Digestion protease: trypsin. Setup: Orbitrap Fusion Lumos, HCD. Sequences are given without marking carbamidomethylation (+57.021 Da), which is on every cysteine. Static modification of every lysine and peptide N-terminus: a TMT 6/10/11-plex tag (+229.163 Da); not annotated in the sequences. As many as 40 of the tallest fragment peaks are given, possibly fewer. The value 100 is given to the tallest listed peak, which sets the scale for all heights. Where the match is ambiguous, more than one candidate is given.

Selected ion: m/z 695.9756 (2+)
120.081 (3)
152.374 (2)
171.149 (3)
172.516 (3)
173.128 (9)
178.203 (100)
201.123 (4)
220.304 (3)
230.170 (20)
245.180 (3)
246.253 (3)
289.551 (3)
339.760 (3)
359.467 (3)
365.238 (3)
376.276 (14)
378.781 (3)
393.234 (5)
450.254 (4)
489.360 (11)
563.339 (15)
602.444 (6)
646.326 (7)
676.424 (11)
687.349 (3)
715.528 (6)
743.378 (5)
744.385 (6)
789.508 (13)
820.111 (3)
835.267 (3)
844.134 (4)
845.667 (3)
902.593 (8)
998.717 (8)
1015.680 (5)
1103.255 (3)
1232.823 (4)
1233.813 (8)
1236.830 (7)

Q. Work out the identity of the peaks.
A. y1 +K = 376.276 | y2 +L = 489.360 | y3 +L = 602.444 | y4 +L = 715.528 | y7 +GLL = 998.717 | b1 +Y = 393.234 | b2 +G = 450.254 | b3 +L = 563.339 | b4 +L = 676.424 | b5 +L = 789.508 | b6 +L = 902.593 | b7 +L = 1015.680 | a1 = 365.238 | cleaved tag = 230.170

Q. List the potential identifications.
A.
  YGLLLLLK, 99%

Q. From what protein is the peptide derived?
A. Cytochrome P450 2C70 (Cyp2c70, Q91W64), residues 307 to 314 (not unique: other genes encoding it, 1).